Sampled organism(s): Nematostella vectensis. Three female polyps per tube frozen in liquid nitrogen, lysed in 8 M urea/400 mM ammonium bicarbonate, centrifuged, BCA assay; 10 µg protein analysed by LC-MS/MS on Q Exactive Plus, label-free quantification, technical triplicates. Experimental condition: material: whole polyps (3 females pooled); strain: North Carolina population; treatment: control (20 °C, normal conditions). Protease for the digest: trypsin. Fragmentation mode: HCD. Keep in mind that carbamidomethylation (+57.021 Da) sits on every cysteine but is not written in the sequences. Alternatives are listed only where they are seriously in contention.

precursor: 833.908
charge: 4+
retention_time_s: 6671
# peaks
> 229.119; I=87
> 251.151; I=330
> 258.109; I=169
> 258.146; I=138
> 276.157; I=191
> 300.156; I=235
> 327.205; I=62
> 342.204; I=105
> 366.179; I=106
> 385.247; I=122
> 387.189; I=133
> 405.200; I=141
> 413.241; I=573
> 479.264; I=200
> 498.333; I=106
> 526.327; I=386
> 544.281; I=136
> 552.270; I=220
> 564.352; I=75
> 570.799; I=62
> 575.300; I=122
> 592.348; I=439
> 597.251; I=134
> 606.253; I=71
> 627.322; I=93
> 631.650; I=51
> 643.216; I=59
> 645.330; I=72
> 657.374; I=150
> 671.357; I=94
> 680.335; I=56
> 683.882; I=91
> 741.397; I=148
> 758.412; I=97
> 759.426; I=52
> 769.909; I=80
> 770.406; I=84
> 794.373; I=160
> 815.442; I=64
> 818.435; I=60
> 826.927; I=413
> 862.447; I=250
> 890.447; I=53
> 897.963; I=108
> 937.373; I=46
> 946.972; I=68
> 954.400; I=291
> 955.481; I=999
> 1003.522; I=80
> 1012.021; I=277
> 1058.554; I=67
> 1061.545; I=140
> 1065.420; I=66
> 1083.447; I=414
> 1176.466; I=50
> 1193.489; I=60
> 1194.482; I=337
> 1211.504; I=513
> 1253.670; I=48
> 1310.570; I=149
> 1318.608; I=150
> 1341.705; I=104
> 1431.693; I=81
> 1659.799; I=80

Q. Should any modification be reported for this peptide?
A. No modification to report.

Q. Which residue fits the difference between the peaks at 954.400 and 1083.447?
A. The observed gap, 129.047, agrees with the residue mass of glutamate (E), 129.043.

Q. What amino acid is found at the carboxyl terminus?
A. Lysine [K].

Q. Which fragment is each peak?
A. 276.157 (y2 +EK); 405.200 (y3 +E); 552.270 (y4 +F); 680.335 (y5 +Q); 794.373 (y6 +N); 954.400 (y7 +C); 1083.447 (y8 +E); 1211.504 (y9 +Q); 606.253 (y9 2+); 1310.570 (y10 +V); 251.151 (b2 +HI); 366.179 (b3 +D); 479.264 (b4 +I); 592.348 (b5 +L); 1003.522 (b9); 570.799 (b10 2+ +H); 1253.670 (b11 +I); 683.882 (b12 2+ +L); 741.397 (b13 2+ +D); 769.909 (b14 2+ +G); 826.927 (b15 2+ +N); 862.447 (b16 2+ +A); 575.300 (b16 3+); 897.963 (b17 2+ +A); 955.481 (b18 2+ +D); 1012.021 (b19 2+ +L); 258.146 (y2-H2O); 387.189 (y3-H2O); 937.373 (y7-NH3); 1193.489 (y9-H2O); 1194.482 (y9-NH3); 597.251 (y9-H2O 2+); 946.972 (b18-NH3 2+); 564.352 (a5); 229.119 (internal ID); 258.109 (internal QE); 300.156 (internal ADL); 342.204 (internal IDI); 770.406 (b14 2+ iso1)

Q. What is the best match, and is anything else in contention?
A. HIDILPENAHILDGNAADLVQECNQFEEK
Conf.: firm

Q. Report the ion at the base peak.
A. It is b18 2+ at m/z 955.481: the first 18 residues (HIDILPENAHILDGNAAD), charge 2+.

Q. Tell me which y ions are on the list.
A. y2, y3, y4, y5, y6, y7, y8, y9 and y10.